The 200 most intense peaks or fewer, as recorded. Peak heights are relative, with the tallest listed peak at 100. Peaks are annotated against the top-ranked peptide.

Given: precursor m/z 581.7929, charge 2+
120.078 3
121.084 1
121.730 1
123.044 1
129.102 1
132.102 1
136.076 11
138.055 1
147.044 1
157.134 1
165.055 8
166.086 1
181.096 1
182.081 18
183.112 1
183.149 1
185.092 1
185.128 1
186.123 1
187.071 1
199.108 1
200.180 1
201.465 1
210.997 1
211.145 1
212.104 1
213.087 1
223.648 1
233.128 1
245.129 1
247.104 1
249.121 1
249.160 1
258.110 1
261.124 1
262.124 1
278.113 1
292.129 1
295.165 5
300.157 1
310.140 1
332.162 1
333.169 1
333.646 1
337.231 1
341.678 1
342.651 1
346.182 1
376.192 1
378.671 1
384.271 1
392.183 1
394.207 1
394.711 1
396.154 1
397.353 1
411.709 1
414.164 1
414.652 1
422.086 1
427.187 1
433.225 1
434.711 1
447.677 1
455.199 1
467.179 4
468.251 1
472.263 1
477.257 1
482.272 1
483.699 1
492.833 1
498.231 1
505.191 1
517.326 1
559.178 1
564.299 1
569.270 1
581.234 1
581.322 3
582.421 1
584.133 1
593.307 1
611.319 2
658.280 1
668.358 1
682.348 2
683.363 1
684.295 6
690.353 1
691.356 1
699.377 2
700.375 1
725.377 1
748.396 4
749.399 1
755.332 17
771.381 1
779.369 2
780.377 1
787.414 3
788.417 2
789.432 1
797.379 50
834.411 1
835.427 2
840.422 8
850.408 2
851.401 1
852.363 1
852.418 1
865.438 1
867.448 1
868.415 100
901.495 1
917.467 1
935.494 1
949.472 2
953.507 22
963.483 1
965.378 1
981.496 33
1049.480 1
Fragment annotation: Imm-Y 136.076, internal AL-CO 157.134, y1 182.081, a2 183.149, internal AL 185.128, internal AD 187.071, b2 211.145, internal ADA 258.110, y2 295.165, internal DAL 300.157, b6(2+) 341.678, b8(2+) 434.711, b4 482.272, internal PRDE 498.231, internal PRDEA 569.270, b5-H2O 593.307, b5 611.319, b6 682.348, internal PRDEAD 684.295, b7-H2O 779.369, b7-H2O M+1 780.377, b7 797.379, a8 840.422, b8-H2O 850.408, b8 868.415, a9 953.507, b9-H2O 963.483, b9 981.496, y9 1049.480
Interpretation: LPRDEADALY (prob. 0.99)
Theoretical neutral mass: 1161.5666 Da; Matched intensity: 74%; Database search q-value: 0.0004; Protein's organism: Homo sapiens; Stretches of unproven order: R3-D4

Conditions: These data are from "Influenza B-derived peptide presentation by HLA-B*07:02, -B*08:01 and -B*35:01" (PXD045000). The sample analysed here came from Homo sapiens. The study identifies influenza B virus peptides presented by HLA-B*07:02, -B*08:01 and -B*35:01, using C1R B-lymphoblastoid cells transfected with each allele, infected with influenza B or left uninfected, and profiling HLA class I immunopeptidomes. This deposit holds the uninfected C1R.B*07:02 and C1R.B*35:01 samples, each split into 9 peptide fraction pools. Enzyme: none (no digestion step). MS used: Q Exactive.